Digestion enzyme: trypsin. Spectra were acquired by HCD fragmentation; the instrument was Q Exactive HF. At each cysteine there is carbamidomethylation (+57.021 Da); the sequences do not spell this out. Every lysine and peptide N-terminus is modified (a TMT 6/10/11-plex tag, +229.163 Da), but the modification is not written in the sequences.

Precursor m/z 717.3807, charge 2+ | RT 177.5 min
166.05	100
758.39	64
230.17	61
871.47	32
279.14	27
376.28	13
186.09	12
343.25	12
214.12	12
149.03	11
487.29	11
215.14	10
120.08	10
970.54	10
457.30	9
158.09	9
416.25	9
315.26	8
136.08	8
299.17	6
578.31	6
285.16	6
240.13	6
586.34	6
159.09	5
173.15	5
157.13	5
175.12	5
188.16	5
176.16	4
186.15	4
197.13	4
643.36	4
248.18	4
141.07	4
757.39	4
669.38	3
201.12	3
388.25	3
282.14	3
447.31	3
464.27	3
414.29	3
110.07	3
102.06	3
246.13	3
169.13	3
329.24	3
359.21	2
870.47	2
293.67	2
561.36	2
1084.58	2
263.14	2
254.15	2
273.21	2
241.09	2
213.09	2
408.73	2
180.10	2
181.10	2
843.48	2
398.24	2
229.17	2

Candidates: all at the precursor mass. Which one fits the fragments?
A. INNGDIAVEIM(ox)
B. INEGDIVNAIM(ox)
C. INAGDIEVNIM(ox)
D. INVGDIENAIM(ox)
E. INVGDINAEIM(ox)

INEGDIVNAIM(ox), option B.

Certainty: near certain, 99%
Annotation:
166.05,y1
279.14,y2
343.25,b1
457.30,b2
586.34,b3
643.36,b4
758.39,b5
871.47,b6
970.54,b7
1084.58,b8
215.14,y2-CH4SO
315.26,a1
843.48,a6
158.09,internal-NA-CO
186.09,internal-NA
214.12,internal-VN
285.16,internal-VNA
299.17,internal-NAI
398.24,internal-IVNA
102.06,Imm-E
230.17,whole tag